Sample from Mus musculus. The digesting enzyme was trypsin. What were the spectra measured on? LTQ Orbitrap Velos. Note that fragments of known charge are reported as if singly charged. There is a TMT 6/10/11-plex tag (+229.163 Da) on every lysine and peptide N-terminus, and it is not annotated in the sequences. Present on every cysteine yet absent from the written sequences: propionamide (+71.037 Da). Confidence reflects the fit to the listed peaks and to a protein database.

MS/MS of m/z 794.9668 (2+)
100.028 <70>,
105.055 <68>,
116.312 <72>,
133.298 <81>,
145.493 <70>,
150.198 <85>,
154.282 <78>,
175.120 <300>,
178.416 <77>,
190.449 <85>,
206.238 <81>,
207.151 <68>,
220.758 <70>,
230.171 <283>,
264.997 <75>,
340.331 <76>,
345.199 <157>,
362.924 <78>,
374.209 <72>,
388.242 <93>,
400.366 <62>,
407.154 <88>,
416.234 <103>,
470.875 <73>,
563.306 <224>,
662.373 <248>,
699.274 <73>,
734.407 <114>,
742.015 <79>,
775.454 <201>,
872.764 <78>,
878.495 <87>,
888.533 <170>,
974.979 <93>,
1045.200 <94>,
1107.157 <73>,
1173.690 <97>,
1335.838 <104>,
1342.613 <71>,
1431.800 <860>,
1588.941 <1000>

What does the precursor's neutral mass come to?
Evaluating 2 × (m/z − 1.00728) gives 1587.919 Da.

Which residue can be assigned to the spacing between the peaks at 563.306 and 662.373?
A residue mass of 99.068, that of valine (V), matches the observed gap of 99.067.

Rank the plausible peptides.
1) DAFVILVENALR (prob. 99%)

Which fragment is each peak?
175.120 y(1) +R, 1173.690 y(10), 345.199 b(1) +D, 416.234 b(2) +A, 563.306 b(3) +F, 662.373 b(4) +V, 775.454 b(5) +I, 888.533 b(6) +L, 388.242 a(2), 230.171 cleaved tag

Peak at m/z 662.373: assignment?
For m/z 662.373, the assignment is b(4): the first 4 residues (DAFV), charge 1+.

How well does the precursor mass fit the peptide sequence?
Theory gives m/z 794.9666; the error is then +0.2 ppm.

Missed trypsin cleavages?
No, none.